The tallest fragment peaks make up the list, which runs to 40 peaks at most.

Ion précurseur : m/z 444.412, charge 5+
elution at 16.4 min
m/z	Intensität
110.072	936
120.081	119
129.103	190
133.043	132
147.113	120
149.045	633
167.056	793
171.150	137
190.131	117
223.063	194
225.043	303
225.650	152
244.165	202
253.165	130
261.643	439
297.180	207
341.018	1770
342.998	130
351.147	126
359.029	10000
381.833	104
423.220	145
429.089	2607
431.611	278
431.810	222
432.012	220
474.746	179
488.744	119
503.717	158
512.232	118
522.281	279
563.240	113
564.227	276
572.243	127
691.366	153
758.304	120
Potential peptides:
* LRHDVM(ox)AHVHTFGHC(cam)C(cam)PK (0.99)
Modified residues: oxidation on M6, carbamidomethylation on C15 and carbamidomethylation on C16; Elemental formula: C94H144N32O25S3; Calculated mass: 2217.0143 Da; Backbone bonds with an ion: 9 of 17; Source protein: Adenylosuccinate lyase (ADSL, P30566); Species: Homo sapiens
Fragment assignments: {"imm(H)": 110.072, "b4++": 261.643, "b4": 522.281, "prec-CH4SO^5": 431.611, "y4": 564.227, "prec-CH4SO^5 isotope": 431.810, "prec-CH4SO^5 2nd isotope": 432.012, "y2": 244.165, "y1-H2O": 129.103, "y8++": 503.717, "imm(C(cam))": 133.043, "b2-NH3": 253.165, "y9++": 572.243, "y5++": 351.147, "y6": 758.304, "y1": 147.113, "b8++": 488.744, "imm(F)": 120.081, "y9-H2O++": 563.240, "y9+++": 381.833}

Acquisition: The material is from Homo sapiens. Cleavage enzyme: trypsin. Spectra were recorded on Q Exactive using HCD fragmentation.